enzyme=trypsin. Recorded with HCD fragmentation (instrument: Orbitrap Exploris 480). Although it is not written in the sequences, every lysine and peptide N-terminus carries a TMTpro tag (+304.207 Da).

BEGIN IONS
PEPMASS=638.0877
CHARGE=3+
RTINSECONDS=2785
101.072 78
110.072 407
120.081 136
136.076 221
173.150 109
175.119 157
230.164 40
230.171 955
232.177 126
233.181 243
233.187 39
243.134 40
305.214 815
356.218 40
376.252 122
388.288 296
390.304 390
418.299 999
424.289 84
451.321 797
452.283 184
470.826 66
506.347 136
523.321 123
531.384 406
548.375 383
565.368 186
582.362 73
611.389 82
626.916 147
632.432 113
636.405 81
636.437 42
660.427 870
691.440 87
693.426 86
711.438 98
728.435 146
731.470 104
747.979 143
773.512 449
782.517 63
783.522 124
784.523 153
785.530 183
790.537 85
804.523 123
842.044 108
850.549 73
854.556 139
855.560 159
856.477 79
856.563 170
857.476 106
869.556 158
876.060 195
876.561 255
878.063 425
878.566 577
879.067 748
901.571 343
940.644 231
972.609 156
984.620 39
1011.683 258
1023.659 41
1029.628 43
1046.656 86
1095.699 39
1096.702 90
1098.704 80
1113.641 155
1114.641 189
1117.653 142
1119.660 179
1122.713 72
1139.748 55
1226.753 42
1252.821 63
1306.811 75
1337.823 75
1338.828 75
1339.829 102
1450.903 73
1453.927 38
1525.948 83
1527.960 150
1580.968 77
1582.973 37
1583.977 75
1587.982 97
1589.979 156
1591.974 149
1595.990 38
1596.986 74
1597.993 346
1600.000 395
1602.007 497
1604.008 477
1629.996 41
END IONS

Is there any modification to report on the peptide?
No, none to report.

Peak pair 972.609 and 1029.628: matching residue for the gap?
Delta = 57.019; match: glycine (G) (residue mass 57.021).

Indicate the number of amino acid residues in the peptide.
9 amino acid residues.

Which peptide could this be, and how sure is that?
{"LLELQAGKK": "99%"}

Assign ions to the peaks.
immonium Q 101.072; intact tag 305.214; LEL internal 356.218; a1 390.304; b1 418.299; y1 451.321; y3^2+ 470.826; y4^2+ 506.347; b2 531.384; y6^2+ 626.916; a3 632.432; b3 660.427; y7^2+ 691.440; b8^2+ 731.470; y8^2+ 747.979; b4 773.512; b5 901.571; y3 940.644; b6 972.609; y4 1011.683; b7 1029.628; y5-NH3 1122.713; y5 1139.748; y6 1252.821

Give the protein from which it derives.
Glucosidase 2 subunit beta (Prkcsh, O08795), residues 159 to 167.

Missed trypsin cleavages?
Cleavage did not occur after K8; the total is 1.

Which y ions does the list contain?
y1, y3, y4, y5, y6, y7 and y8.

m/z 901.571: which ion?
m/z 901.571 corresponds to b5, i.e. the first 5 residues (LLELQ), charge 1+.